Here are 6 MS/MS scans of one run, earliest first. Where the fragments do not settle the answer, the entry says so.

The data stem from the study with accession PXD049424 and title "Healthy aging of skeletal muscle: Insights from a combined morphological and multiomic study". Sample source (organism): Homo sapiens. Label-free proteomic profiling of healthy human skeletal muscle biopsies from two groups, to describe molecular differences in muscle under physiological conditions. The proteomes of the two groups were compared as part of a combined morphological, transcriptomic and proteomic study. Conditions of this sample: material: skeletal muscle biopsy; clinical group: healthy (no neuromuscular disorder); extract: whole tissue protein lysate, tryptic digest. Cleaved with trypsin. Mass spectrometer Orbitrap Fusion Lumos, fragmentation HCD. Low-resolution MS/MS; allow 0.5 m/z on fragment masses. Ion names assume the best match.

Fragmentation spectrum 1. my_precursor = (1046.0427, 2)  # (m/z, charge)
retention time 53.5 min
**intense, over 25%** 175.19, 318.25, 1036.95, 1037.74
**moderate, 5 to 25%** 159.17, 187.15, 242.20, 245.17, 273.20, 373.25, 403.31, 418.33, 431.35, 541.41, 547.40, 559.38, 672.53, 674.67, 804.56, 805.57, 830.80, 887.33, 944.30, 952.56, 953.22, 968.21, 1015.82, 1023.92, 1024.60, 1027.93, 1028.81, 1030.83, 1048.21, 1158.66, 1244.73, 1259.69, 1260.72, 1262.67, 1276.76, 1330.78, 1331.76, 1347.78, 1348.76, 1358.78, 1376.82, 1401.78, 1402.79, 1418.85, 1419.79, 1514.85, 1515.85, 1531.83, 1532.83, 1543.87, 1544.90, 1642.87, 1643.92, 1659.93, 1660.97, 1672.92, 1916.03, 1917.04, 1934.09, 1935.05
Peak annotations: parent-H2O^2+ (1036.95), b3 (318.25), y1 (175.19), y12-NH3 (1401.78), y12 (1418.85), b4 (431.35), b2 (187.15), y6 (804.56), y12 13C (1419.79), b5 (559.38), y12-NH3 13C (1402.79), y15^2+ (887.33), y11-NH3 (1330.78), y3 (418.33), y10-NH3 (1259.69), y13-NH3 (1514.85), y11 (1347.78), y4 (547.40), y13 (1531.83), b17 (1916.03), y10 (1276.76), y14^2+ (830.80), a2 (159.17), y11-NH3 13C (1331.76), y13 13C (1532.83), y14-NH3 (1642.87), y13-NH3 13C (1515.85), y16^2+ (952.56), b6 (672.53), b5-H2O (541.41), y11 13C (1348.76), a4 (403.31), y14-NH3 13C (1643.92), y10-NH3 13C (1260.72), y11^2+ (674.67), y6 13C (805.57), y9-NH3 (1158.66), b15 (1672.92), y14 13C (1660.97), b14 13C (1544.90), y14 (1659.93), b14 (1543.87)
Rank 1: SVMLQIAATELEKEESRR with an M+1 precursor
Estimated probability: 0.20
Not ruled out: SVMLQIAATELEKEESR(cit)R (confidence 0.15)
Measured neutral mass: 2090.071 Da (M+1 peak)

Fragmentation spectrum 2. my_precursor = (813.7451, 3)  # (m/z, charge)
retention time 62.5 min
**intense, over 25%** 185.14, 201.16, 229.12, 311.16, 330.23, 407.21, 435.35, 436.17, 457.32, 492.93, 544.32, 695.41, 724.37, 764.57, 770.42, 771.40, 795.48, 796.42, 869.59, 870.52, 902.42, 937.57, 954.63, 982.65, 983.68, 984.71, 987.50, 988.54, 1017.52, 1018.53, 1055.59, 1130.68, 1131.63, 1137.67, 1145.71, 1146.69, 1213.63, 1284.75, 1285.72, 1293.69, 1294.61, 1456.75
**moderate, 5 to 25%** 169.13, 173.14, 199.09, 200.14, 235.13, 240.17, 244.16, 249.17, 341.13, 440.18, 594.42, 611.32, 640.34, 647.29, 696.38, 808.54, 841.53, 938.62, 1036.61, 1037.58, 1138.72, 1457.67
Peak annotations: b9 (982.65), b8 (869.59), b7 (770.42), y9 (1130.68), b10 (1145.71), y8 (1017.52), b9 13C (983.68), y3 (407.21), b19-H2O^2+ (1137.67), y10 (1293.69), y8 13C (1018.53), y9 13C (1131.63), y7 (902.42), a9 or y16-H2O^2+ (954.63), b8^2+ (435.35), b7 13C (771.40), y11 (1456.75), y10 13C (1294.61), y4 (544.32), b5-H2O (594.42), y11 13C (1457.67), a8 (841.53), y10^2+ (647.29)
Rank 1: RVQEVSAVLYYLDQTEHPYK with an M+1 precursor
Estimated probability: 0.85
Mods: none
Chemical formula: C111H168N28O34
Theoretical neutral mass: 2437.2278 Da
Backbone bonds with an ion: 9 of 19
Measured neutral mass: 2438.213 Da (M+1 peak)

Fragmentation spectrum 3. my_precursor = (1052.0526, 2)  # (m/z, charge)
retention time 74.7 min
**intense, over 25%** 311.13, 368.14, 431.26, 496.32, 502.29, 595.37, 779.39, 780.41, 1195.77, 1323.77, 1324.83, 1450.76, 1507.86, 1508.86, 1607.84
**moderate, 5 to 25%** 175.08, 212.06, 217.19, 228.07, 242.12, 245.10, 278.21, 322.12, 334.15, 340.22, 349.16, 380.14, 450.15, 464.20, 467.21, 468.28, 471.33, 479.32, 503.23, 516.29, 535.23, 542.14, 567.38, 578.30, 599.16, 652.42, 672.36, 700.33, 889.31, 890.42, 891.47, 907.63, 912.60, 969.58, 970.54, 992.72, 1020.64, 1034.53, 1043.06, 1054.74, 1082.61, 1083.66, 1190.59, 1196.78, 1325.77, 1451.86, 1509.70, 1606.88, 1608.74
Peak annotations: y7 (779.39), b13 (1323.77), y14 13C (1508.86), y14 (1507.86), b13 13C (1324.83), y7 13C (780.41), b6 (595.37), b12 (1195.77), b5 (496.32), y13 (1450.76), y15 13C (1607.84), a5 (468.28), y2 (278.21), y8-NH3 (890.42), b11 (1082.61), b7 (652.42), y3 (349.16), y15 (1606.88), b12 13C (1196.78), y13 13C (1451.86), y4 (464.20), a6 or y10^2+ (567.38), y9 (1020.64), b10 (969.58), b9 (912.60), y5 (535.23), b11 13C (1083.66), b5-NH3 (479.32), y11 (1190.59), y8-NH3 13C (891.47), b10 13C (970.54), b6-NH3 (578.30), b4-NH3 (380.14)
Rank 1: KGPNVVGPYGLLQPFADAMK with an M+1 precursor
Estimated probability: 0.85
Mods: none
Chemical formula: C97H152N24O26S
Theoretical neutral mass: 2101.1030 Da
Backbone bonds with an ion: 12 of 19
Measured neutral mass: 2102.091 Da (M+1 peak)

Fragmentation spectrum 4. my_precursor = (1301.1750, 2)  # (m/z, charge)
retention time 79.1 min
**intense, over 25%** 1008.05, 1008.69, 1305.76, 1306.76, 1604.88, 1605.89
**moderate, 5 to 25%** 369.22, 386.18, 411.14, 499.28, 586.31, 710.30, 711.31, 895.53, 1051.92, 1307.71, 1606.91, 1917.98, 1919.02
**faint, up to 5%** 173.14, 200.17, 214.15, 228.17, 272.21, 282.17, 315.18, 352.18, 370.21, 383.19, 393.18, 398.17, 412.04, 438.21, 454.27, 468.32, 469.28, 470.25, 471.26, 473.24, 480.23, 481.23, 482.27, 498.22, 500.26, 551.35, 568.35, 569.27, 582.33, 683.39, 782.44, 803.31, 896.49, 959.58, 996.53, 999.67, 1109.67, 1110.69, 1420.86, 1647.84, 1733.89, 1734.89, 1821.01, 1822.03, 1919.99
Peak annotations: y9 (1008.69), y19^2+ (1008.05), y12 (1305.76), y15 (1604.88), y15 13C (1605.89), y12 13C (1306.76), y3 or b4-NH3 (369.22), b4 (386.18), y18 13C (1919.02), b5 (499.28), y8 (895.53), y18 (1917.98), b6 (586.31), y7 (782.44), y10 (1109.67), a5 (471.26), b2 (173.14), b6-NH3 (569.27), y16 13C (1734.89), y5 (582.33), b5-NH3 (482.27), y17 (1821.01), y8 13C (896.49), y17 13C (1822.03), y16 (1733.89), y4 (468.32), y13 (1420.86), y10 13C (1110.69), b10 (996.53), b7 (683.39), b5 13C (500.26), b6-H2O (568.35), y3-NH3 (352.18), y18^2+ (959.58)
Rank 1: TAVNISPPSEPSDPVTILAENVPPR with an M+1 precursor
Estimated probability: 0.85
Mods: none
Chemical formula: C114H186N30O39
Theoretical neutral mass: 2599.3493 Da
Backbone bonds with an ion: 16 of 24
Measured neutral mass: 2600.335 Da (M+1 peak)

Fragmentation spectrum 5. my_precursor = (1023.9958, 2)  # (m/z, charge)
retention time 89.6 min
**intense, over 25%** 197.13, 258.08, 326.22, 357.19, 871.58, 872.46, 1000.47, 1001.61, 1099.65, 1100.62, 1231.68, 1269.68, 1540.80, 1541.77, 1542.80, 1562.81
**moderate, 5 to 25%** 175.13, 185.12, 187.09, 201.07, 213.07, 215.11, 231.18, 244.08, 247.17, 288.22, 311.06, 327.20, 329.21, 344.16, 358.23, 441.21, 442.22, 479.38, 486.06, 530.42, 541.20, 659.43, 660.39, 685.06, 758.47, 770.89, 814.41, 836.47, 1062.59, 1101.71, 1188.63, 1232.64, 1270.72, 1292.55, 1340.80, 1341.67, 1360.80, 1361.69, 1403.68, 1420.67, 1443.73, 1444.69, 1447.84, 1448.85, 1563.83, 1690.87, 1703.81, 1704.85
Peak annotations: none made
Rank 1: not identified
Measured neutral mass: 2045.977 Da

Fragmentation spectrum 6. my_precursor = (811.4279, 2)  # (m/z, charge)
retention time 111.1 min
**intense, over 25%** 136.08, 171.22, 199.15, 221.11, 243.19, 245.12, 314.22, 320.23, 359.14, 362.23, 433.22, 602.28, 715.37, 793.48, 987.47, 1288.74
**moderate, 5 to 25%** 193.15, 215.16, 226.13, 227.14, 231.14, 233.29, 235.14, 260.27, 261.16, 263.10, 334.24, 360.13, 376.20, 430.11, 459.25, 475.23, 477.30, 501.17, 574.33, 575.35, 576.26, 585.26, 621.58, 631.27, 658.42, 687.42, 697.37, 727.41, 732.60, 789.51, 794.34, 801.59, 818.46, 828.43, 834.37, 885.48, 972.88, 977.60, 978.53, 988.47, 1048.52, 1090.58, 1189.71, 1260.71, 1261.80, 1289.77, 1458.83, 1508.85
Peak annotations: immonium Y (136.08), a2 (199.15), y6 (715.37), y5 (602.28), y2-H2O (243.19), y13 (1508.85), y8 (977.60), b2 (227.14), y6-H2O (697.37), b13-NH3 (1458.83), y4 (501.17), y5-NH3 (585.26)
Rank 1: IIGYVVDFLTE(-h2o)ENK
Estimated probability: 0.25
Not ruled out: IIGYVVDFLTEE(-h2o)NK (confidence 0.25); IIGYVVDFLT(-h2o)EENK (confidence 0.10)
Measured neutral mass: 1620.841 Da